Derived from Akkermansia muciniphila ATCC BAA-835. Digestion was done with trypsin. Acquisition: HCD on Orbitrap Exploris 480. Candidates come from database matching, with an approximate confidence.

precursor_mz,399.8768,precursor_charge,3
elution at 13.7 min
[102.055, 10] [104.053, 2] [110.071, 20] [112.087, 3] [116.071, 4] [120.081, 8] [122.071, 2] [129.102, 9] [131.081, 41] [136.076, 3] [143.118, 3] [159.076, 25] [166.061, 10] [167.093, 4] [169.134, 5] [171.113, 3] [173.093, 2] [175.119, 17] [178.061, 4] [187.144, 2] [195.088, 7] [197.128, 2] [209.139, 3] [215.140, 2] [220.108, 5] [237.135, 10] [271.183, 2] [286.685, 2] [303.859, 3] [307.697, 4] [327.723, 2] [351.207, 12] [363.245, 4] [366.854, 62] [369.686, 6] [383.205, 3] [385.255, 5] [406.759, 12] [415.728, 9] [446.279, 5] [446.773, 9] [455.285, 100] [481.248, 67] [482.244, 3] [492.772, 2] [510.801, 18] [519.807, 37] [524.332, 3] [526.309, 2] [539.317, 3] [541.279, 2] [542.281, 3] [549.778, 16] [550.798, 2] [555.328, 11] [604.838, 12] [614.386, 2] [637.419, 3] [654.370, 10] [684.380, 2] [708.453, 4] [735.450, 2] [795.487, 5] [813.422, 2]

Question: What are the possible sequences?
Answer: VHMEERLGAR - 99%

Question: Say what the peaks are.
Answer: 102.055: Imm-E, 104.053: Imm-M, 110.071: Imm-H, 112.087: Imm-R-NH3, 175.119: y1, 209.139: a2, 237.135: b2, 286.685: y5(2+), 351.207: y6(2+), 366.854: y9(3+), 415.728: y7(2+), 481.248: y8(2+), 549.778: y9(2+), 684.380: y6-NH3, 813.422: y7-NH3